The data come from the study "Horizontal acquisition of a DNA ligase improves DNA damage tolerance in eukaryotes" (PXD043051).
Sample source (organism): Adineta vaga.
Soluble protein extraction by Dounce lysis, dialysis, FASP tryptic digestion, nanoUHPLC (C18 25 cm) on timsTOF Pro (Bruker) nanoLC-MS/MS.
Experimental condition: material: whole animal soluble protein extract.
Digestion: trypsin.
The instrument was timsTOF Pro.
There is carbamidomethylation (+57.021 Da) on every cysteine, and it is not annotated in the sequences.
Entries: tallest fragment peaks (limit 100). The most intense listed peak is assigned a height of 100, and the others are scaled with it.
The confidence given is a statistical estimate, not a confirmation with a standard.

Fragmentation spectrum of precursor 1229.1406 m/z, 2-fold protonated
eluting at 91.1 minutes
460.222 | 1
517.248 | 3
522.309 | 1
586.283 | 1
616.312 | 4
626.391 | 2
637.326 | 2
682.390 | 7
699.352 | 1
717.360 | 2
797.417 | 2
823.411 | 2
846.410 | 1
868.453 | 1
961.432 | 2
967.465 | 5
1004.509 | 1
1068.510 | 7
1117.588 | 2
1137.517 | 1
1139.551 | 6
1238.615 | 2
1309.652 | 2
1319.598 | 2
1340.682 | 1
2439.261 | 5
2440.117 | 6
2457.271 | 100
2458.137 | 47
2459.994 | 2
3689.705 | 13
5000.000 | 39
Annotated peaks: y6+ (682.390) | y7+ (797.417) | y8+ (868.453) | y12+ (1340.682) | b5+ (586.283) | b9+ (1004.509) | b10+ (1117.588) | prec+ (2457.271)
Rank 1: EKVNDTAFVIIIDMADPNNPIK
Confidence: 0.90
Mods: none | Theoretical neutral mass: 2456.2621 Da | Mass error: +1.8 ppm | Explained intensity: 42% | Bonds covered: 6 of 21 | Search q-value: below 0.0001